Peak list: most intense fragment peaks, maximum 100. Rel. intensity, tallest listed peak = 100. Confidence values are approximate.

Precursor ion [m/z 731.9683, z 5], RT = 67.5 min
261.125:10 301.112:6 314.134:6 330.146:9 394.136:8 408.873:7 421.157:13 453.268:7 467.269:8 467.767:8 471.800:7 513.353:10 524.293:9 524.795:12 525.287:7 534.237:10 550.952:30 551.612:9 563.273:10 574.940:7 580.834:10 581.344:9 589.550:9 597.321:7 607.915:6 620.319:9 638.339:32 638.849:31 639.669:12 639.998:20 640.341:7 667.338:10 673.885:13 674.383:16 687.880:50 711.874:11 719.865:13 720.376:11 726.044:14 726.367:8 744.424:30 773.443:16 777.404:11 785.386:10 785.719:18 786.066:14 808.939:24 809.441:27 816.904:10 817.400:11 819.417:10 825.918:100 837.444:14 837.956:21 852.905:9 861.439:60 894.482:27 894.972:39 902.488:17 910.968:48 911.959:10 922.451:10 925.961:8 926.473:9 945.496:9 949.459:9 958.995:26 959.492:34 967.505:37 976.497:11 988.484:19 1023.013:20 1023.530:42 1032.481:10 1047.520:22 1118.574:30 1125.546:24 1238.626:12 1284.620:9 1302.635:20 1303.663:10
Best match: AVEFKVVETDPSPYC[+57.0215]IVAPDTVIHC[+57.0215]EGEPIKR - near certain
Modified residues: carbamidomethylation on C15 and carbamidomethylation on C25 | Molecular formula: C162H255N41O51S2 | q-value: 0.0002 | Source protein: Transitional endoplasmic reticulum ATPase (Vcp, Q01853) | Location: 160-191 | Protein's organism: Mus musculus | Observed mass: 3654.805 Da | Residues whose order the peaks leave open: A1-V6, T9-D10, P11-S12, P13-Y14, T21-V22, C25-E28, P29-R32
Marked peaks: 261.125 internal PY, 314.134 internal TDP, 513.353 y4+, 534.237 internal PYC[+57.0215]I, 550.952 y14+++, 563.273 y9++, 674.383 b6+, 719.865 y12++, 773.443 b7+, 777.404 y13++, 785.386 y20+++, 785.719 y20+++ M+1, 816.904 y14-H2O++, 817.400 y14-NH3++, 825.918 y14++, 852.905 b15-H2O++, 861.439 y15++, 902.488 b8+, 910.968 y16++, 958.995 b17-H2O++, 959.492 b17-H2O++ M+1, 967.505 y17++, 988.484 y8+, 1047.520 y18++, 1118.574 b10+, 1125.546 y9+, 1238.626 y10+, 1302.635 b12+

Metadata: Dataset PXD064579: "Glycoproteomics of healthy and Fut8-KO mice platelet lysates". The sample material stems from Mus musculus. Recorded for this sample: material: platelet lysate; extract: HILIC glycopeptide enrichment of tryptic peptides. Cleavage enzyme: trypsin. Spectra from Orbitrap Exploris 480, fragmentation method HCD.